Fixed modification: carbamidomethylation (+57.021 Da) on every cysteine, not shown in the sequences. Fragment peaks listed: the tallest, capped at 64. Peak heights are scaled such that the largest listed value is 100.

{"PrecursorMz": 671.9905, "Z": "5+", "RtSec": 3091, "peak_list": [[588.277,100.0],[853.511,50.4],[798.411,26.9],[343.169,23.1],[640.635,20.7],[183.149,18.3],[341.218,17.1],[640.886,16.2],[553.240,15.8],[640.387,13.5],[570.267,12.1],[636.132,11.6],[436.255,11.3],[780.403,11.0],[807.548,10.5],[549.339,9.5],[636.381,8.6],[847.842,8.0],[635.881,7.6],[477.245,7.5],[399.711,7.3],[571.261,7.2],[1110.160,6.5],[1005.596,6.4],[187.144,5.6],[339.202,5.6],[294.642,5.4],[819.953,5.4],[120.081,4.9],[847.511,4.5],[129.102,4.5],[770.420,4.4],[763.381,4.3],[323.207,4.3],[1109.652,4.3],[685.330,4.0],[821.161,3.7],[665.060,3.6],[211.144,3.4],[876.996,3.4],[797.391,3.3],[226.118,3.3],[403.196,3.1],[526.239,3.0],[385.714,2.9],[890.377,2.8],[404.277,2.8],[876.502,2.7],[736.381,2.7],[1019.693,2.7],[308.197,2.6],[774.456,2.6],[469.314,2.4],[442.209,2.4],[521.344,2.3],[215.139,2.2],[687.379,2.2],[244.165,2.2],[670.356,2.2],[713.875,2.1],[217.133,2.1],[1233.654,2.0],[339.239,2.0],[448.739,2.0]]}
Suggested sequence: PFGTGQPLPPLQIPQQTAQHSIVLPLKKPPK
Chance of being right: 90%
Mods: none
Chemical formula: C157H255N41O40
Share of listed intensity explained: 60%
Species: Homo sapiens
Residues whose order the peaks leave open: P1-T4, G5-Q6, P10-Q12, P14-I22, V23-L24, P25-K27, P30-K31
Identified fragments:
244.17,y2
341.22,y3
469.31,y4
807.55,y7
404.28,y7++
1019.69,y9
1005.60,y18++
821.16,y22+++
853.51,y23+++
403.20,b4
588.28,b6
685.33,b7
798.41,b8
1233.65,b12
129.10,y1-H2O
323.21,y3-H2O
442.21,b5-H2O
570.27,b6-H2O
780.40,b8-H2O
217.13,a2
770.42,a8
183.15,internal-PL-CO
211.14,internal-PL
226.12,internal-QP
308.20,internal-PLP
339.20,internal-QPL
339.24,internal-PLK
436.26,internal-QPLP
549.34,internal-PPLQI
120.08,immonium F

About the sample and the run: The biological source of the sample is Homo sapiens. Spectra were acquired by HCD fragmentation.